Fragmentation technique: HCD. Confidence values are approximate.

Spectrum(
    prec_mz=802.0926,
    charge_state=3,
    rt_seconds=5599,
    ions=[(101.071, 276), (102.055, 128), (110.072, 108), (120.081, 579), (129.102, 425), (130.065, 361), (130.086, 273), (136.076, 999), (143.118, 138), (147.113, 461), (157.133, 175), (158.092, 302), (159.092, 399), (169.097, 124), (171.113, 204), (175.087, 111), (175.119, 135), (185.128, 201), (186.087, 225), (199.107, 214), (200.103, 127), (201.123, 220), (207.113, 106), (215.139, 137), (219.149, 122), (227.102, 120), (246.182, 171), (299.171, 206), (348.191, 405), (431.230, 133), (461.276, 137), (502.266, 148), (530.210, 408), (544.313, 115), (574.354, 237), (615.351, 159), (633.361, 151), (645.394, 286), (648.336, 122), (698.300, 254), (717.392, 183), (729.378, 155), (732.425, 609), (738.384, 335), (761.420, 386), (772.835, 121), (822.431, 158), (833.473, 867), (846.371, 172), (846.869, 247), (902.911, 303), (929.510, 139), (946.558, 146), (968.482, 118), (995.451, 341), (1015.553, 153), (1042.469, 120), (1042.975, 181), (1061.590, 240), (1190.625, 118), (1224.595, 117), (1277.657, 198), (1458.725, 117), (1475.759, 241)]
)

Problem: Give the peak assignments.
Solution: 136.076 (Imm-Y), 833.473 (y8), 732.425 (y7), 147.113 (y1), 129.102 (y1-H2O), 530.210 (internal PTSED), 348.191 (b3), 761.420 (b7), 738.384 (y14++), 645.394 (y6), 101.071 (Imm-Q), 130.086 (y1-NH3), 1475.759 (y14), 1061.590 (y10), 574.354 (y5), 199.107 (internal PT), 171.113 (internal PT-CO), 185.128 (b2), 1277.657 (y12), 157.133 (a2), 246.182 (y2), 615.351 (b6-H2O), 822.431 (y16++), 729.378 (y14-H2O++), 633.361 (b6), 946.558 (y9), 929.510 (b9), 215.139 (internal LT), 461.276 (b4), 102.055 (Imm-E), 200.103 (internal AQ), 169.097 (internal PA), 1190.625 (y11), 1458.725 (b14), 544.313 (b5-H2O)

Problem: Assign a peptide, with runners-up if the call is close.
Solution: LAYLTAQPAPTSEDLTSATNIVK, 0.99

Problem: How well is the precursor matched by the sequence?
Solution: Calculation gives m/z 802.0917, hence an error of +1.1 ppm.

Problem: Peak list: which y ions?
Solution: y1, y2, y5, y6, y7, y8, y9, y10, y11, y12, y14 and y16.